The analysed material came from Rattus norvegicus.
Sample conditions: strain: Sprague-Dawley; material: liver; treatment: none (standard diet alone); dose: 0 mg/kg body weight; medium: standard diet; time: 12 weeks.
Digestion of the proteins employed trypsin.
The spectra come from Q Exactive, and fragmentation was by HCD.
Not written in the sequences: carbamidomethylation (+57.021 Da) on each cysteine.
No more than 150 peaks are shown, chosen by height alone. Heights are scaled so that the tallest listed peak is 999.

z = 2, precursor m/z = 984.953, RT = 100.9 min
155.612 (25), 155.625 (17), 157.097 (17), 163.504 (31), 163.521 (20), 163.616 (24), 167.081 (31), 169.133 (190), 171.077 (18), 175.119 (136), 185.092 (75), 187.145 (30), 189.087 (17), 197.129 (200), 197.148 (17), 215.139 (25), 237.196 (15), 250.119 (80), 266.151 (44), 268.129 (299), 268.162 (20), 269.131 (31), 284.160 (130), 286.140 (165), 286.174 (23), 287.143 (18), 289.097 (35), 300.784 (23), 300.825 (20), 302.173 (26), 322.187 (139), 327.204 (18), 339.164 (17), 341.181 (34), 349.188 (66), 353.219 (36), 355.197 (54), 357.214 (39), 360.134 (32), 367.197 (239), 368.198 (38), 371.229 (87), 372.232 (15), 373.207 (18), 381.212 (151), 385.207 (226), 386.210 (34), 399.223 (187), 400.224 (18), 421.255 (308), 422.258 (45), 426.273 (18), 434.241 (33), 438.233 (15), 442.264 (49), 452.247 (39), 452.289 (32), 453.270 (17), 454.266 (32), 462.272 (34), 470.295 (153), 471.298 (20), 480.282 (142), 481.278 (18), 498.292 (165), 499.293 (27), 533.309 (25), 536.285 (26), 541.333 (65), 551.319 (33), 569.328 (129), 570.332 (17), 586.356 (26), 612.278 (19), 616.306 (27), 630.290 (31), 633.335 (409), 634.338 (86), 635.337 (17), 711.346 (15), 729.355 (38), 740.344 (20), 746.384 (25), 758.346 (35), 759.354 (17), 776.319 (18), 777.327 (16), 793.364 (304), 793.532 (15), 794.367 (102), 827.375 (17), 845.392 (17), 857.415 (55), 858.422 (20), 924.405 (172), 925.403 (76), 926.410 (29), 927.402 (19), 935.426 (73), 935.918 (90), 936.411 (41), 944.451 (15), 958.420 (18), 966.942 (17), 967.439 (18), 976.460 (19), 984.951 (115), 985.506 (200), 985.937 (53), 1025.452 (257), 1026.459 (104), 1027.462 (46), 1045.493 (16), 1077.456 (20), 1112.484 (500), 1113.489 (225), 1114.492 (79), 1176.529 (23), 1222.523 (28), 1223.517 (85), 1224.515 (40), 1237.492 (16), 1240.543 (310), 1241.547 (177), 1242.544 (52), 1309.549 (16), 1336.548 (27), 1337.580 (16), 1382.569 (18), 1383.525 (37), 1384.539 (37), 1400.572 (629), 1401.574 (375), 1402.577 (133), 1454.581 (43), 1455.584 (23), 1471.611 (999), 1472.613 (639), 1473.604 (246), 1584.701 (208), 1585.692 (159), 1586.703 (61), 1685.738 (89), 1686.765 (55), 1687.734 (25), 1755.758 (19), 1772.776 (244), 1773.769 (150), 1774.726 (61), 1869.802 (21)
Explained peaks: 175.119 = y1 +R, 322.187 = y2 +F, 421.255 = y3 +V, 536.285 = y4 +D, 633.335 = y5 +P, 793.364 = y6 +C, 924.405 = y7 +M, 1025.452 = y8 +T, 1112.484 = y9 +S, 1240.543 = y10 +Q, 1400.572 = y11 +C, 1471.611 = y12 +A, 1584.701 = y13 +I, 1685.738 = y14 +T, 1772.776 = y15 +S, 935.426 = y16++ +P, 197.129 = b2 +VP, 284.160 = b3 +S, 385.207 = b4 +T, 498.292 = b5 +I, 569.328 = b6 +A, 729.355 = b7 +C, 857.415 = b8 +Q, 944.451 = b9 +S, 1045.493 = b10 +T, 1176.529 = b11 +M, 616.306 = y5-NH3, 1222.523 = y10-H2O, 1223.517 = y10-NH3, 1382.569 = y11-H2O, 1454.581 = y12-NH3, 1755.758 = y15-NH3, 266.151 = b3-H2O, 367.197 = b4-H2O, 480.282 = b5-H2O, 551.319 = b6-H2O, 711.346 = b7-H2O, 169.133 = a2, 357.214 = a4, 470.295 = a5, 541.333 = a6, 984.951 = precursor++, 157.097 = PS-CO internal, 167.081 = PS-H2O internal, 171.077 = ST-H2O internal, 185.092 = PS internal, 187.145 = TI-CO internal, 189.087 = ST internal, 215.139 = TI internal, 268.129 = PST-H2O internal, 286.140 = PST internal, 286.174 = TIA internal, 289.097 = CQ internal, 360.134 = ACQ internal, 373.207 = STIA internal, 399.223 = PSTI internal, 630.290 = PSTIAC internal, 269.131 = PST-H2O internal iso1, 287.143 = PST internal iso1, 368.198 = b4-H2O iso1, 386.210 = b4 iso1, 400.224 = PSTI internal iso1, 422.258 = y3 iso1, 471.298 = a5 iso1, 499.293 = b5 iso1, 570.332 = b6 iso1, 634.338 = y5 iso1, 635.337 = y5 iso2, 794.367 = y6 iso1, 858.422 = b8 iso1, 925.403 = y7 iso1, 926.410 = y7 iso2, 1026.459 = y8 iso1, 1027.462 = y8 iso2, 1113.489 = y9 iso1, 1114.492 = y9 iso2, 1224.515 = y10-NH3 iso1, 1241.547 = y10 iso1, 1242.544 = y10 iso2, 1401.574 = y11 iso1, 1402.577 = y11 iso2, 1455.584 = y12-NH3 iso1, 1472.613 = y12 iso1, 1473.604 = y12 iso2, 1585.692 = y13 iso1, 1586.703 = y13 iso2, 1773.769 = y15 iso1
What it could be:
1. VPSTIACQSTMCPDVFR (99%)
Modifications: only the fixed ones
Molecular formula: C82H133N23O27S3
Bond coverage: 16 of 16
Source protein: Alanine--glyoxylate aminotransferase 2, mitochondrial (Agxt2, Q64565)
Observed mass: 1967.891 Da